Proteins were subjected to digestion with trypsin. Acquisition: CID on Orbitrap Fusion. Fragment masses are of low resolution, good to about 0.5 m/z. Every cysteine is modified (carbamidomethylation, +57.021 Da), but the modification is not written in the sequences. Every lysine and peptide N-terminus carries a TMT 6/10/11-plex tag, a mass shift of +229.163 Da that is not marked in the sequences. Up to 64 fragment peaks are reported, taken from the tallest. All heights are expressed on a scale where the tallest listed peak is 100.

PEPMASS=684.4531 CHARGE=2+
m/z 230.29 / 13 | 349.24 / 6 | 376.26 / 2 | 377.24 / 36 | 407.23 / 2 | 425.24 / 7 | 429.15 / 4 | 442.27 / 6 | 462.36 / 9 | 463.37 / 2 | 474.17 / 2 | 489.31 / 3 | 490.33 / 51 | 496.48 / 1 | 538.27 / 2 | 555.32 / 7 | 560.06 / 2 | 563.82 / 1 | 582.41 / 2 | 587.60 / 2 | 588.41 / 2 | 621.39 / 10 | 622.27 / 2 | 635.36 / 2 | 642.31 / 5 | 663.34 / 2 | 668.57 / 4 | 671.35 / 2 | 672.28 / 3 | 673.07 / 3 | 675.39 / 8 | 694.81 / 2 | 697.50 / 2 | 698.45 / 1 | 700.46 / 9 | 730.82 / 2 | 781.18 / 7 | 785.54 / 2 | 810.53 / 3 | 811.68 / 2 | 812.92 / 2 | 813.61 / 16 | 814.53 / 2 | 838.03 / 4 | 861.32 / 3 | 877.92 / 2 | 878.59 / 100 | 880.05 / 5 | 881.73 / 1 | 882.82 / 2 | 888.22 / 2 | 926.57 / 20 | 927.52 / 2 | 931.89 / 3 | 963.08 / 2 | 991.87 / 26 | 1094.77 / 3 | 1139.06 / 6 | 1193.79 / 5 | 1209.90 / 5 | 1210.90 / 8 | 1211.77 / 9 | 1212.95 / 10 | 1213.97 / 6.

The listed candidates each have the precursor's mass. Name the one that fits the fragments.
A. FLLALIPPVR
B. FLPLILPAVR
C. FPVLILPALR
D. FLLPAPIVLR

FLPLILPAVR (B).

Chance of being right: 0.99
Fragment ions:
442.27  y4
555.32  y5
668.57  y6
878.59  y8
377.24  b1
490.33  b2
700.46  b4
813.61  b5
926.57  b6
1094.77  b8
1193.79  b9
425.24  y4-NH3
349.24  a1
462.36  a2
785.54  a5
675.39  prec-H2O++
814.53  b5 isotope
927.52  b6 isotope